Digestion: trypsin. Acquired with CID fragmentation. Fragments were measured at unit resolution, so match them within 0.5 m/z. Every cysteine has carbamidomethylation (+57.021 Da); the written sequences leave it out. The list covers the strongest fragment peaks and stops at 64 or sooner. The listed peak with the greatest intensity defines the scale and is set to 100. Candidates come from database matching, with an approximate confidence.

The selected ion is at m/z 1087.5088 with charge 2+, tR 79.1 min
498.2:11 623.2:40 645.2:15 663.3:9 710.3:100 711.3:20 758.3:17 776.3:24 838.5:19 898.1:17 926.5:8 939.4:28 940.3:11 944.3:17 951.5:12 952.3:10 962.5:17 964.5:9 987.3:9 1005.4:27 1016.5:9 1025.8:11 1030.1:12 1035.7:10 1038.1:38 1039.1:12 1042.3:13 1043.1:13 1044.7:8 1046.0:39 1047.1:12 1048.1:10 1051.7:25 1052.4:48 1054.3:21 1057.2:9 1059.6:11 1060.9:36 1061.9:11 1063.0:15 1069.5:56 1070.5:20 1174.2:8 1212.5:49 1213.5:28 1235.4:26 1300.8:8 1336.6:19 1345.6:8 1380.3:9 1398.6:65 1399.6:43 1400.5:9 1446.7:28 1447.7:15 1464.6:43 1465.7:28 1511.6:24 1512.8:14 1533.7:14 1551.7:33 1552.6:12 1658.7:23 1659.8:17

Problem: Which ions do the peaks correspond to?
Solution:
498.2	b5-H2O+
623.2	y5+
645.2	b6-H2O+
663.3	b6+
710.3	y6+
711.3	y6+ isotope
758.3	b7-H2O+
776.3	b7+
939.4	y8+
940.3	y8+ isotope
962.5	b8+
1052.4	y9+
1212.5	y10+
1213.5	y10+ isotope
1235.4	b10+
1336.6	b11+
1398.6	y11+
1399.6	y11+ isotope
1446.7	b12-H2O+
1447.7	b12-H2O+ isotope
1464.6	b12+
1465.7	b12+ isotope
1511.6	y12+
1512.8	y12+ isotope
1533.7	b13-H2O+
1551.7	b13+
1552.6	b13+ isotope
1658.7	y13+
1659.8	y13+ isotope

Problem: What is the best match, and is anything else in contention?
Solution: EATDVFIWCLTQSPESYK
Assignment confidence: 99%
Alternatives: none in contention

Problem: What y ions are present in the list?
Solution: y5, y6, y8, y9, y10, y11, y12 and y13.

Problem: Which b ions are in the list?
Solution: b6, b7, b8, b10, b11, b12 and b13.